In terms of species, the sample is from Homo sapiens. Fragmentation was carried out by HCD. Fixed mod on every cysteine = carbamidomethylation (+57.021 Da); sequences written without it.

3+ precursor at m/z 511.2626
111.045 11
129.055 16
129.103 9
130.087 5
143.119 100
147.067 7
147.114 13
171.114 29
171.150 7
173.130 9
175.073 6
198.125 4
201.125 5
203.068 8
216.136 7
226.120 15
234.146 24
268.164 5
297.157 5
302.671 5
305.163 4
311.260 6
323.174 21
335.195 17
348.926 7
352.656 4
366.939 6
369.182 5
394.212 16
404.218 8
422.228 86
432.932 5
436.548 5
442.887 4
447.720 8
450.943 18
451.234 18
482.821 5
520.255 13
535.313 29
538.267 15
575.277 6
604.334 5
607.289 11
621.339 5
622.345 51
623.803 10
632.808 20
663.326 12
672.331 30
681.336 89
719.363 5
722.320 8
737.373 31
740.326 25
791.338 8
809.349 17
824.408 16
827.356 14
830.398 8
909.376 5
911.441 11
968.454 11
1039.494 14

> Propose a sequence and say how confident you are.
* GLPPQAGSSDSLSTSK (firm, 99%)

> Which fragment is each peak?
y1-H2O+ 129.103
y1-NH3+ 130.087
a2+ 143.119
y1+ 147.114
b2+ 171.114
internal SL-CO 173.130
internal SS 175.073
internal PQ-CO 198.125
internal SL 201.125
internal SD 203.068
y2-H2O+ 216.136
internal PQ 226.120
y2+ 234.146
internal PQA 297.157
y6-H2O++ 302.671
internal PPQ 323.174
y3+ 335.195
internal PPQA 394.212
y4-H2O+ 404.218
y4+ 422.228
internal PPQAG 451.234
y11++ 520.255
y5+ 535.313
internal PPQAGS 538.267
y12-H2O++ 575.277
y6-H2O+ 604.334
b7+ 621.339
y6+ 622.345
y13-H2O++ 623.803
y13++ 632.808
y14-H2O++ 672.331
y14++ 681.336
y7-H2O+ 719.363
y7+ 737.373
y8+ 824.408
y9+ 911.441
y10+ 968.454
y11+ 1039.494

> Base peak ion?
Ion: a2+. m/z: 143.119. Corresponds to the first 2 residues (GL), charge 1+, minus CO.

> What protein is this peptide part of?
Protein AF-17 (MLLT6, P55198), residues 780 to 795.

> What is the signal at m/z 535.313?
The peak at m/z 535.313 comes from y5+, that is, the last 5 residues (LSTSK), charge 1+.

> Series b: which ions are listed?
b2 and b7.